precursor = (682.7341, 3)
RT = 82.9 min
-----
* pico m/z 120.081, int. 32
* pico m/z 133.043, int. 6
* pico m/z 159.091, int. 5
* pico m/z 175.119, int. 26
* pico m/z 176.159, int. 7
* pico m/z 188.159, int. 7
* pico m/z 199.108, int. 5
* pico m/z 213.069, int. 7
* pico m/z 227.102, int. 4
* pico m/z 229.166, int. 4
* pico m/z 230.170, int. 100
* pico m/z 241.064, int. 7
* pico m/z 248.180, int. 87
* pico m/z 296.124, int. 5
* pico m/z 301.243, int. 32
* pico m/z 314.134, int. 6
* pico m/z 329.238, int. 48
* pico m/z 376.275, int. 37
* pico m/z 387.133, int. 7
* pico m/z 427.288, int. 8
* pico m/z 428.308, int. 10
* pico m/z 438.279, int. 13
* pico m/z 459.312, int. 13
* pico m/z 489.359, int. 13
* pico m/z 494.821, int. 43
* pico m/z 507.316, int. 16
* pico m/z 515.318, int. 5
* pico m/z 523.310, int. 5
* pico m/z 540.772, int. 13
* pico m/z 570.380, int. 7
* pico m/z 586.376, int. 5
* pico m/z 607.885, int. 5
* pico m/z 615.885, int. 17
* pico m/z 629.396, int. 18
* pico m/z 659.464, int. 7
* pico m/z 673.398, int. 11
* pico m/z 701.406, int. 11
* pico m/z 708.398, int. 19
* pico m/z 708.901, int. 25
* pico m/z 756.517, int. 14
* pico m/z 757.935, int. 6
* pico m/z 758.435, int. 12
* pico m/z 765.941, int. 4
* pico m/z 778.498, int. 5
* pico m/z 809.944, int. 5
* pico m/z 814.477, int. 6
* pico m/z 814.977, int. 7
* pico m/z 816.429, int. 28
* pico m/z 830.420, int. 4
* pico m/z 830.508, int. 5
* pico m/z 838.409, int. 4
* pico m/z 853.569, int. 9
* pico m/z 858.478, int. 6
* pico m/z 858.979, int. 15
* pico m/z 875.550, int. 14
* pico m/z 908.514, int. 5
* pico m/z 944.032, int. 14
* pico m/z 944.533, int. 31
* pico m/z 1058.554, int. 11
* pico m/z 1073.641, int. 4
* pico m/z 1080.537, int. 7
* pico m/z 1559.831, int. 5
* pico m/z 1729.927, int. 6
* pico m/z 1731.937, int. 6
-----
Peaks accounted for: 230.170: intact tag, 301.243: a1, 329.238: b1, 376.275: y1, 427.288: y6++, 428.308: b2, 489.359: y2, 586.376: b4, 615.885: y9++, 659.464: y4, 673.398: y10++, 701.406: b5, 756.517: y5, 809.944: y13++, 816.429: b6, 853.569: y6, 1080.537: b8
First choice: [+229.1629]-VVGTDDIELPPGILK[+229.1629], carrying a sodium ion in place of a proton (+21.982 Da) at an undetermined site 90%
Protein: Hemocyanin type 1 (A0A7R6RYX0)
Observed mass: 2045.180 Da

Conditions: Source species: Haliotis discus hannai. The sample: run type: fraction series; material: cerebral ganglion; time of day: 00:00 (group D) and 12:00 (group L) mixed in TMT set. Protein cleavage by trypsin. The peptide ions were fragmented by HCD; the mass spectrometer was LTQ FT.